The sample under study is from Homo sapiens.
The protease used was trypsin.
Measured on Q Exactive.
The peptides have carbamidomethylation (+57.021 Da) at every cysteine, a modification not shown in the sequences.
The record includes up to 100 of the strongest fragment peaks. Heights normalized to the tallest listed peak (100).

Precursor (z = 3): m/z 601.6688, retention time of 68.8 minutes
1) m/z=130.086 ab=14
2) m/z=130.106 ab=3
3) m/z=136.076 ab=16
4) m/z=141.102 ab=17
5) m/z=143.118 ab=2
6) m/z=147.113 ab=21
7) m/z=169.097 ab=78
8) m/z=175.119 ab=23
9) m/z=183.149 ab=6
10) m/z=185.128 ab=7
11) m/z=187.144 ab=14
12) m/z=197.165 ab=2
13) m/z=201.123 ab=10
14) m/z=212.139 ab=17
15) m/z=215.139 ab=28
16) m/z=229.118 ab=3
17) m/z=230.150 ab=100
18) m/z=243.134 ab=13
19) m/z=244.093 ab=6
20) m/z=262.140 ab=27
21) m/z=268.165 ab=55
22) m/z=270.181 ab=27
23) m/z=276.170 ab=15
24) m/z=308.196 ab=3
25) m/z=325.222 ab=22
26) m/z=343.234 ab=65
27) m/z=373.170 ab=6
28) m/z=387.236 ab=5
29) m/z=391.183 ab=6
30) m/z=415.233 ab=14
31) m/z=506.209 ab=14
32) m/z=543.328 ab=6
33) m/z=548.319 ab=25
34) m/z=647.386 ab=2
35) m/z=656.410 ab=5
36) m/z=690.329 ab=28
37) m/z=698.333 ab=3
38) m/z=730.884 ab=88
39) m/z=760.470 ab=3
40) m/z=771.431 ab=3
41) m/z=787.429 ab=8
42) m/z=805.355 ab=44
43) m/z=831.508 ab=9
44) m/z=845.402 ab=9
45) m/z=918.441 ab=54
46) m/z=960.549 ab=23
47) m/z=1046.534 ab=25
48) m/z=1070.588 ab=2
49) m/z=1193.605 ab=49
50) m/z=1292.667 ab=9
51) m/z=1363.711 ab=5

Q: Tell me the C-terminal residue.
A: Lysine, K.

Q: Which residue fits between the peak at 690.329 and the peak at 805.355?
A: Gap: 115.026 | Match: aspartate (D) | Residue mass: 115.027

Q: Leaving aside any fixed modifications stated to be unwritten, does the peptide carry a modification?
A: Yes, it has deamidation on N13 and deamidation on N15.

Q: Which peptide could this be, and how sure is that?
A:
- TKIPAVFKIDALN(+0.98)EN(+0.98)K [high, 99%]

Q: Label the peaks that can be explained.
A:
230.150 → b_2
730.884 → y_13^2
169.097 → PA internal
343.234 → b_3
268.165 → PAV internal
918.441 → y_8
1193.605 → y_10
805.355 → y_7
690.329 → y_6
262.140 → y_2
1046.534 → y_9
325.222 → b_3-H2O
147.113 → y_1
212.139 → b_2-H2O
141.102 → PA-CO internal
276.170 → FK internal
415.233 → PAVF internal
506.209 → y_4
130.086 → y_1-NH3
201.123 → ID-CO internal
1292.667 → y_11
787.429 → y_14^2
185.128 → AL internal
373.170 → y_3-H2O
543.328 → PAVFK internal
391.183 → y_3
656.410 → PAVFKI internal
1363.711 → y_12
229.118 → ID internal
771.431 → b_14^2

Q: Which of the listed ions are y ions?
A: y1, y2, y3, y4, y6, y7, y8, y9, y10, y11, y12, y13 and y14.

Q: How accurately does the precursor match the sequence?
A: The m/z should be 601.6681 in theory, so the error is +1.1 ppm.

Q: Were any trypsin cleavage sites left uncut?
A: Number missed: 2, directly after K2 and K8.